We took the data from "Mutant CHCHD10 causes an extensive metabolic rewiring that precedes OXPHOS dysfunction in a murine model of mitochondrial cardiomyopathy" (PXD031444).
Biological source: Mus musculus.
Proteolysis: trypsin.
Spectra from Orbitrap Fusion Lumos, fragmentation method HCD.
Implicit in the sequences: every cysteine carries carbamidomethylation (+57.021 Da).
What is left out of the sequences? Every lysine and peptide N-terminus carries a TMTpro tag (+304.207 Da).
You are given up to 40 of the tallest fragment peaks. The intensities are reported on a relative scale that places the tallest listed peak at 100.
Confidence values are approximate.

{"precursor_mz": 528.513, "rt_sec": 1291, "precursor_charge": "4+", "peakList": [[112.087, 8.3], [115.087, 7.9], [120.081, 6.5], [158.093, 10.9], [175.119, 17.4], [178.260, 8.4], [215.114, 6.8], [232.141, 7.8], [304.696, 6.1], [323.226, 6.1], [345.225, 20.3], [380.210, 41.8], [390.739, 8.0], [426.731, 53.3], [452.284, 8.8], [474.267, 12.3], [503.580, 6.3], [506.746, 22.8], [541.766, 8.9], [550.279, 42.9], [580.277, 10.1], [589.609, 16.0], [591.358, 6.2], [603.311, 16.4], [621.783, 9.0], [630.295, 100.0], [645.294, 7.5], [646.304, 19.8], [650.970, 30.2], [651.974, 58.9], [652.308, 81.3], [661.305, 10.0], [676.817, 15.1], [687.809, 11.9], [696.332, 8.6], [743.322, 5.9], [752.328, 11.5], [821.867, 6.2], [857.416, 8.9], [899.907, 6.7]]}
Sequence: FREDCPQDREELGR
Estimated confidence: 0.99
Calculated monoisotopic mass: 2110.0186 Da
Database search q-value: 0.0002
Protein match: FAD-linked sulfhydryl oxidase ALR (Gfer, P56213)
Residues: 84-97
Species: Mus musculus
Order not shown by the fragments: P6-D8
Peak identities: 112.087 -> Imm-R-NH3; 120.081 -> Imm-F; 158.093 -> y1-NH3; 175.119 -> y1; 215.114 -> y2-NH3; 232.141 -> y2; 304.696 -> b2++; 345.225 -> y3; 380.210 -> y6++; 426.731 -> b4++; 452.284 -> b1; 474.267 -> y4; 503.580 -> b9+++; 506.746 -> b5++; 541.766 -> y9-NH3++; 550.279 -> y9++; 589.609 -> b11+++; 591.358 -> b2-NH3; 603.311 -> y5; 621.783 -> y10-NH3++; 630.295 -> y10++; 676.817 -> b8++; 687.809 -> y11++; 743.322 -> y12-H2O++; 752.328 -> y12++; 821.867 -> y13-NH3++; 857.416 -> y7-NH3